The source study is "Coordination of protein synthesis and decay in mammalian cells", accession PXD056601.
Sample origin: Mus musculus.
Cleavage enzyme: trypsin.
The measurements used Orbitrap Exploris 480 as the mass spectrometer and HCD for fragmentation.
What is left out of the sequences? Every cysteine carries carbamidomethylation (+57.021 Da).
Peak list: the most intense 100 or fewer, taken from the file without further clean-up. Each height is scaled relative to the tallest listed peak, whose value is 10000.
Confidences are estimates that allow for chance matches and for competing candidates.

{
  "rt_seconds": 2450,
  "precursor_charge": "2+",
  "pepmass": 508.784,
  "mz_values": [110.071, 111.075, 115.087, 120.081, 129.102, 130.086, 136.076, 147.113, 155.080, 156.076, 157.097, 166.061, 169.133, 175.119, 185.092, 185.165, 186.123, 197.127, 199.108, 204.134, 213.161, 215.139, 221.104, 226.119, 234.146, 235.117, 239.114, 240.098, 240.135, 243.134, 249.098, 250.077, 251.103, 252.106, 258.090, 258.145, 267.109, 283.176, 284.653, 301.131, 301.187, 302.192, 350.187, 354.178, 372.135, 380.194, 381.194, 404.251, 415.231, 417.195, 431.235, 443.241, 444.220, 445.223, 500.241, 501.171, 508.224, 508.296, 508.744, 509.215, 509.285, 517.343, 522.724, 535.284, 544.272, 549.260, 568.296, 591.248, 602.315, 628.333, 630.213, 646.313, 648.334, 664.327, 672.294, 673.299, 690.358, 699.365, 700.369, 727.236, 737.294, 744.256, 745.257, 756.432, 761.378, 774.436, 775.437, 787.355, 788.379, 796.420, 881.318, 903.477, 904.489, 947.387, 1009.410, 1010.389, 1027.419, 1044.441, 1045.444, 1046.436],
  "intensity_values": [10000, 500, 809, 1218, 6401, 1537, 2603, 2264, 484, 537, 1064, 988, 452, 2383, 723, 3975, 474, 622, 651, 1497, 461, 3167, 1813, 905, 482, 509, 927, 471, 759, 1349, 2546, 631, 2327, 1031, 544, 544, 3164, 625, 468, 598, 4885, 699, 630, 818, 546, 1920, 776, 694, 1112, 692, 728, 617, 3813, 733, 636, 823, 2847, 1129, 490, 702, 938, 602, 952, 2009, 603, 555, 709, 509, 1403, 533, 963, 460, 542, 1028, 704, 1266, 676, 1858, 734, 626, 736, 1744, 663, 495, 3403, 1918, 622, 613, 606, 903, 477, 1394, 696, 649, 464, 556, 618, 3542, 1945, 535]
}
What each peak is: 147.113 [y1]; 404.251 [y3]; 517.343 [y4]; 774.436 [y6]; 903.477 [y7]; 243.134 [b2]; 500.241 [b4]; 129.102 [y1-H2O]; 130.086 [y1-NH3]; 258.145 [y2-H2O]; 756.432 [y6-H2O]; 443.241 [y7-H2O^2+]; 215.139 [a2]; 775.437 [y6 iso1]
Shortlist:
#1 LEEQLKEK (0.90)
Molecular formula: C44H77N11O16 | Monoisotopic mass: 1015.5550 Da | Bond coverage: 5 of 7 | Source protein: Early endosome antigen 1 (Eea1, Q8BL66)
Probable co-eluting peptide: VIEHPCNEENPGK, 3+, precursor 508.24. Ions: 204.134 [y2]; 213.161 [b2]; 301.187 [y3]; 415.231 [y4]; 544.272 [y5]; 787.355 [y7]; 947.387 [y8]; 1044.441 [y9]